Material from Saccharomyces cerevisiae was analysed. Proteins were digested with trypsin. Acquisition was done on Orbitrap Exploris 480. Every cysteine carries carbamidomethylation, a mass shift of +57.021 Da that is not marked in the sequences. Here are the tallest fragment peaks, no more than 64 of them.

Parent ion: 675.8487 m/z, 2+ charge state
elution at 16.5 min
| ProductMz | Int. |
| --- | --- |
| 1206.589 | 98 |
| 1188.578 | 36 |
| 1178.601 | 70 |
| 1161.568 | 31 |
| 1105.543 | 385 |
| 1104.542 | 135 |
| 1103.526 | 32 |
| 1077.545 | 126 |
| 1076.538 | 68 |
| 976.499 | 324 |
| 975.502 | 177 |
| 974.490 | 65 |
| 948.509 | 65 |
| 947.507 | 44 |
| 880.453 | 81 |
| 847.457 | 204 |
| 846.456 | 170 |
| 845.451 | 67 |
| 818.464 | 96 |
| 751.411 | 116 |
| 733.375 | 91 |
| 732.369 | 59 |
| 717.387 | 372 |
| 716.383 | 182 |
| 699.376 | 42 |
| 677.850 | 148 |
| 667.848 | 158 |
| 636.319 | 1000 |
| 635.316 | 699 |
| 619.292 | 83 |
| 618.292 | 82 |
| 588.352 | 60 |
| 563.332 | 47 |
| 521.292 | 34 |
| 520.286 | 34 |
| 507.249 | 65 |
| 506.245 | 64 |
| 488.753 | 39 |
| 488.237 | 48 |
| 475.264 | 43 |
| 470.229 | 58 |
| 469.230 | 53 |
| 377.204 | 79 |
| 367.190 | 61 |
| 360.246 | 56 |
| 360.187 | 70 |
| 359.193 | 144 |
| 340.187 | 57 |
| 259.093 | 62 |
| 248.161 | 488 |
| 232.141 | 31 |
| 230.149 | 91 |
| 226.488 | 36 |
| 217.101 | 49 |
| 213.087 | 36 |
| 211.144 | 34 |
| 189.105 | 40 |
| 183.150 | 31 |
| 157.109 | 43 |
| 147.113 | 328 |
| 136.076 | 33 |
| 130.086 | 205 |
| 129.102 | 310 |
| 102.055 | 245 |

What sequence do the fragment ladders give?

Converting the precursor at m/z 675.8487 (2+) to neutral mass gives 1349.683 Da.

y series | from C-terminus | start H2O + H+ (19.018):
y1 147.113: +128.095 = K
y2 248.161: +101.048 = T
y3 377.204: +129.043 = E
y4 506.245: +129.041 = E
y6 716.383: +210.138 = a gap that could be L/I + P
Beyond the last y ion, up to the whole peptide (MH+): 634.31 = residues left unassigned

b ions, from the N-terminus, starting at a proton (1.007):
b 520.286: +519.279 = residues left unassigned
b 635.316: +115.030 = D
b 732.369: +97.053 = P
b 845.451: +113.082 = L/I
b 974.490: +129.039 = E
Delta mass, final b ion to full peptide (MH+ minus water): 358.19 = residues left unassigned

Result: [519.279 Da]DPLEETK, incomplete where a mass is shown. L stands for leucine or isoleucine, which have the same mass.

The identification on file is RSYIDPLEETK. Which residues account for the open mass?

The gap of 519.279 is RSYI, calculated 519.281.
Whole peptide: calculated 1349.683 Da, measured 1349.683.

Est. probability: 99%
Annotation: {"102.06": "imm(E)", "129.10": "y1-H2O", "130.09": "y1-NH3", "136.08": "imm(Y)", "147.11": "y1", "230.15": "y2-H2O", "248.16": "y2", "340.19": "int. PLE", "359.19": "y3-H2O", "377.20": "y3", "469.23": "int. PLEE", "488.24": "y4-H2O", "506.25": "y4", "520.29": "b4", "618.29": "b5-NH3", "635.32": "b5", "716.38": "y6", "732.37": "b6", "845.45": "b7", "974.49": "b8"}